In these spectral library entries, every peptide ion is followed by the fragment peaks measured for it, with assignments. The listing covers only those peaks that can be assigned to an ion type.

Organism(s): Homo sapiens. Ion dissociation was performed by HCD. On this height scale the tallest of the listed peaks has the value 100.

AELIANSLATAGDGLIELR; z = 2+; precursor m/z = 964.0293
173.09: 7% "a2"; 175.12: 12% "y1"; 185.13: 4% "int(IA)"; 199.18: 9% "int(LI-CO)"; 201.09: 48% "b2";
227.18: 6% "int(LI)"; 243.13: 4% "int(EL)"; 273.12: 4% "int(ANS)"; 286.18: 6% "a3"; 288.20: 22% "y2";
299.17: 4% "int(IAN)"; 314.17: 81% "b3"; 386.21: 8% "int(IANS)"; 399.26: 10% "a4"; 417.25: 16% "y3";
427.26: 18% "b4"; 470.30: 5% "a5"; 498.29: 9% "b5"; 530.33: 11% "y4"; 595.31: 4% "b6-NH3";
612.33: 4% "b6"; 681.36: 7% "b7-H2O"; 682.34: 12% "b7-NH3"; 699.37: 10% "b7"; 700.44: 58% "y6";
795.43: 6% "b8-NH3"; 815.46: 9% "y7"; 866.47: 4% "b9-NH3"; 872.48: 56% "y8"; 943.52: 43% "y9";
1044.57: 74% "y10"; 1097.59: 6% "y11-H2O"; 1115.61: 100% "y11"; 1228.69: 37% "y12"; 1297.71: 5% "y13-H2O";
1315.72: 35% "y13"; 1411.76: 5% "y14-H2O"; 1412.74: 10% "y14-NH3"; 1429.76: 48% "y14"; 1482.79: 5% "y15-H2O";
1483.78: 15% "y15-NH3"; 1500.80: 61% "y15"
Match probability: 0.99

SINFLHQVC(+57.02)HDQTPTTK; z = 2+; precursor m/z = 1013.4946
173.13: 9% "a2"; 201.12: 8% "b2"; 230.15: 7% "y2-H2O"; 234.12: 11% "int(NF-CO)"; 248.16: 15% "y2";
262.12: 4% "int(NF)"; 266.12: 8% "int(HQ)"; 315.17: 35% "b3"; 375.20: 7% "int(INF)"; 428.25: 19% "y4-H2O";
434.24: 10% "a4"; 446.26: 100% "y4"; 462.24: 30% "b4"; 547.31: 23% "y5"; 575.32: 12% "b5";
658.34: 12% "y6-NH3"; 675.37: 22% "y6"; 684.38: 13% "a6"; 712.38: 24% "b6"; 726.34: 30% "y12²⁺";
740.34: 15% "b12²⁺"; 781.86: 9% "b13-H2O²⁺"; 782.36: 11% "b13-NH3²⁺"; 790.39: 14% "y7"; 790.86: 14% "b13²⁺";
840.43: 32% "b7"; 856.41: 9% "y14²⁺"; 856.92: 10% "y14²⁺ isotope"; 880.92: 4% "b15-H2O²⁺"; 904.92: 9% "y15-NH3²⁺";
913.44: 19% "y15²⁺"; 927.45: 12% "y8"; 939.51: 25% "b8"; 1004.49: 21% "parent-H2O²⁺"; 1004.98: 40% "parent-NH3²⁺";
1087.49: 33% "y9"; 1099.53: 10% "b9"; 1186.55: 28% "y10"; 1236.59: 12% "b10"; 1296.58: 6% "y11-H2O";
1297.59: 15% "y11-NH3"; 1314.62: 30% "y11"; 1351.61: 25% "b11"; 1451.67: 51% "y12"; 1479.68: 21% "b12";
1552.73: 7% "a13"; 1562.71: 30% "b13-H2O"; 1580.72: 28% "b13"
Match probability: 0.99